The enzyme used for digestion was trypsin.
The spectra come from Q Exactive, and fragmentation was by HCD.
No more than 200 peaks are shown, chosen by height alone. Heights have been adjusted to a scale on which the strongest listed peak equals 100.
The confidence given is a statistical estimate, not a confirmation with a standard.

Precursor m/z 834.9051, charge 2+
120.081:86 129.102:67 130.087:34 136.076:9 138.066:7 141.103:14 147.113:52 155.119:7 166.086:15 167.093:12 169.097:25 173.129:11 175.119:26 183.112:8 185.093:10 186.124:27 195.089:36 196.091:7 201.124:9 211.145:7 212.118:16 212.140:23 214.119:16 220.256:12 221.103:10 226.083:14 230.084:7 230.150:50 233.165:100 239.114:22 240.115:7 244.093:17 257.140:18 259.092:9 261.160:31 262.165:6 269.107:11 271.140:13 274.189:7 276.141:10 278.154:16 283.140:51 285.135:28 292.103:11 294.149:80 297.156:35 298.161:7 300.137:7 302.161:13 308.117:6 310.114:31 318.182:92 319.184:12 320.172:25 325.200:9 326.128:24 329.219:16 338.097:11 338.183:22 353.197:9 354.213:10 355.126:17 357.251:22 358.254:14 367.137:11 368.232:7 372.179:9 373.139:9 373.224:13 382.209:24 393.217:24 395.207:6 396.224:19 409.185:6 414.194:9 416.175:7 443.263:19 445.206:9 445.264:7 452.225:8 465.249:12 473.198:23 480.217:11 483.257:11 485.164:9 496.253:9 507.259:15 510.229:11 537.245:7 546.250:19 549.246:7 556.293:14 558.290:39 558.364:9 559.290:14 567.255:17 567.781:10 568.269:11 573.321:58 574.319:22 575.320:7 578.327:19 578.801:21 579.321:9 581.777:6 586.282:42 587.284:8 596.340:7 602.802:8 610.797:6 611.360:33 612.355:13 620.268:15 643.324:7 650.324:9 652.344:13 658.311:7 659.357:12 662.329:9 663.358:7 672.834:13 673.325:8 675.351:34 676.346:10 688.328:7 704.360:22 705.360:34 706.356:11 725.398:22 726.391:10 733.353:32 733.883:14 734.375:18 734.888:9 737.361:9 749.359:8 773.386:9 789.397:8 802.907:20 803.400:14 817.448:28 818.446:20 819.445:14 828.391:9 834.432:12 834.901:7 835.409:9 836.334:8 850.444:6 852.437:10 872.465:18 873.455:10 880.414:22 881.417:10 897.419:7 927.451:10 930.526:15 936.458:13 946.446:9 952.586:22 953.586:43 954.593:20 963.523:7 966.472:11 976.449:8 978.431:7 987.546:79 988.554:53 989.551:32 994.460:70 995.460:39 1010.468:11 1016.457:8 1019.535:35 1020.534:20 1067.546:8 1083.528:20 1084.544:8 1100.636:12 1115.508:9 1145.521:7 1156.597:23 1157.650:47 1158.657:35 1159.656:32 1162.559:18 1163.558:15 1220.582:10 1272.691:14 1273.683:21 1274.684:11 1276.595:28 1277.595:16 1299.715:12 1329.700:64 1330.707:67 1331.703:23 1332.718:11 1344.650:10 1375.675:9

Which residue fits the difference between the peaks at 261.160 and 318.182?
Gap: 57.022 | Match: glycine (G) | Residue mass: 57.021

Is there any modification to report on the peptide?
Yes. To be listed: oxidation on M13.

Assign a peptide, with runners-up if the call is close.
1. FIGMHFFNPANVM[Oxidation]K - 0.99

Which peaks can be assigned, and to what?
147.113: y1
294.149: y2
393.217: y3
507.259: y4
675.351: y6
789.397: y7
936.458: y8
1083.528: y9
1220.582: y10
610.797: y10^2+
261.160: b2
318.182: b3
586.282: b5
733.353: b6
880.414: b7
994.460: b8
1162.559: b10
581.777: b10^2+
1276.595: b11
1375.675: b12
688.328: b12^2+
129.102: y1-H2O
130.087: y1-NH3
230.150: y2-CH4SO
329.219: y3-CH4SO
443.263: y4-CH4SO
725.398: y7-CH4SO
872.465: y8-CH4SO
1019.535: y9-CH4SO
1156.597: y10-CH4SO
578.801: y10-CH4SO^2+
1344.650: y12-CH4SO
568.269: b5-H2O
976.449: b8-H2O
1145.521: b10-NH3
233.165: a2
558.290: a5
705.360: a6
966.472: a8
802.907: parent-CH4SO^2+
834.901: parent^2+
283.140: int(NPA)
326.128: int(GMH)
382.209: int(PANV)
409.185: int(FFN)
416.175: int(MHF)
473.198: int(GMHF)
546.250: int(HFFN)
120.081: imm. F
262.165: b2 isotope
319.184: b3 isotope
559.290: a5 isotope
587.284: b5 isotope
835.409: parent^2+ isotope
881.417: b7 isotope
995.460: b8 isotope
1020.534: y9-CH4SO isotope
1163.558: b10 isotope
1277.595: b11 isotope

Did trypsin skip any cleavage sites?
No missed cleavages.

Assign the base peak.
m/z 233.165 is a2: the first 2 residues (FI), charge 1+, minus CO.

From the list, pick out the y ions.
y1, y2, y3, y4, y6, y7, y8, y9 and y10.